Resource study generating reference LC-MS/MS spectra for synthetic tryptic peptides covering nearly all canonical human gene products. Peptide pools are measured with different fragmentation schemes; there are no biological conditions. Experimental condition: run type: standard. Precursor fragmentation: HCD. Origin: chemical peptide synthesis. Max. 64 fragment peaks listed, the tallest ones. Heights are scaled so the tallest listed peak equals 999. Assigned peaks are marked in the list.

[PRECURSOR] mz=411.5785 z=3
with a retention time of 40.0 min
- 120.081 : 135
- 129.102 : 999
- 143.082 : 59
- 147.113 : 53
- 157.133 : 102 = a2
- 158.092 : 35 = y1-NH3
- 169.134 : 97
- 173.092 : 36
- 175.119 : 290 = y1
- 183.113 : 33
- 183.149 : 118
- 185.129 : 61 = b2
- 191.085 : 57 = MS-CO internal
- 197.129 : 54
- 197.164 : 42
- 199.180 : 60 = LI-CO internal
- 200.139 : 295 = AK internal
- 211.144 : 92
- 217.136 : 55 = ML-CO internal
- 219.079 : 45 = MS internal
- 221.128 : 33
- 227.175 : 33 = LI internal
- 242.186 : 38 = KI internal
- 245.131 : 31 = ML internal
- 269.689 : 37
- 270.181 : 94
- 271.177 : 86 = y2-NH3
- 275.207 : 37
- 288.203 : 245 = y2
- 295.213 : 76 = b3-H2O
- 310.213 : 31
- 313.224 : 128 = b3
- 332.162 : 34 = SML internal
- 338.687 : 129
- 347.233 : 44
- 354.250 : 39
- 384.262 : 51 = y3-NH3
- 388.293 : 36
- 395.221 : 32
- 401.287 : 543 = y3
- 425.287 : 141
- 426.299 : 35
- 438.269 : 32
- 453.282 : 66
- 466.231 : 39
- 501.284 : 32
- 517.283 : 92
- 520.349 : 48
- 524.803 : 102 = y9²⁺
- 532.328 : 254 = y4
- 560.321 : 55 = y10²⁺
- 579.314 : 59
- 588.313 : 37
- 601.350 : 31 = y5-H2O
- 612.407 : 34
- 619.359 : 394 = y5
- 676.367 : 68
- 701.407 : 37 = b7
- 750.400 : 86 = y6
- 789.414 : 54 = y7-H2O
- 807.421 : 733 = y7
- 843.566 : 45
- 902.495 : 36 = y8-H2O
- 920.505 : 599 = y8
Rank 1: IAKIGMSMLIR, probability 99%
Molecular formula: C54H101N15O13S2; Precursor mass error: -0.6 ppm; Observed mass: 1231.714 Da